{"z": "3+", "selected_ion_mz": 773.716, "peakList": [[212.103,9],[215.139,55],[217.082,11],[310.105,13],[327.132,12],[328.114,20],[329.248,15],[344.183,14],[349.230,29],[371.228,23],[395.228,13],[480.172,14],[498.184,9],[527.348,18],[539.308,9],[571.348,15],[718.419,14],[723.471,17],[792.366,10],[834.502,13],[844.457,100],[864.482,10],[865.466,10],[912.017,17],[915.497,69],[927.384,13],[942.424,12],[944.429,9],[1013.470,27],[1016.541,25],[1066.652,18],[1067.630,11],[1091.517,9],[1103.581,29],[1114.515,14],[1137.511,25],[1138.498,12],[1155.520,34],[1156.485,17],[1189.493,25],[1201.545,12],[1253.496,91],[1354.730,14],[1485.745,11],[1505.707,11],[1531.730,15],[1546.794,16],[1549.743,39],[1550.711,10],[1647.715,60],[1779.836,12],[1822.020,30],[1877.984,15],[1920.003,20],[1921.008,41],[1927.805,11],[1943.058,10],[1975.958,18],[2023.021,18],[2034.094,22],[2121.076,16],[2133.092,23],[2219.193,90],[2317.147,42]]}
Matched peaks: 1253.496 -> y10; 1647.715 -> y14; 215.139 -> b2; 1549.743 -> y14-98; 1155.520 -> y10-98; 349.230 -> y3; 1189.493 -> y10-64; 1975.958 -> y17; 1066.652 -> b10; 329.248 -> int(PVK[+4.0251]); 1877.984 -> y17-98; 344.183 -> b3; 927.384 -> y7; 395.228 -> int(PPTV); 327.132 -> int(PND); 1779.836 -> y15; 944.429 -> y8-98
Peptide matches: {"TLEPVK[+4.0251]PPTVPNDYM[+15.9949]TS[+79.9663]PAR[+6.0201]": "70%", "TLEPVK[+4.0251]PPTVPNDYM[+15.9949]T[+79.9663]SPAR[+6.0201]": "15%"}
Positional isomers that this scan does not fully resolve.
Protein: Abl interactor 1 (ABI1, Q8IZP0)
Species: Homo sapiens

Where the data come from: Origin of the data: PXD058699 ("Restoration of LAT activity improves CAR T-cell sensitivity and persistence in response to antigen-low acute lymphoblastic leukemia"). The sample material stems from Homo sapiens. The proteins underwent trypsin digestion. The spectra were recorded on Q Exactive HF-X. Multiply charged fragments may be listed at their singly charged m/z, since the data were charge-deconvoluted.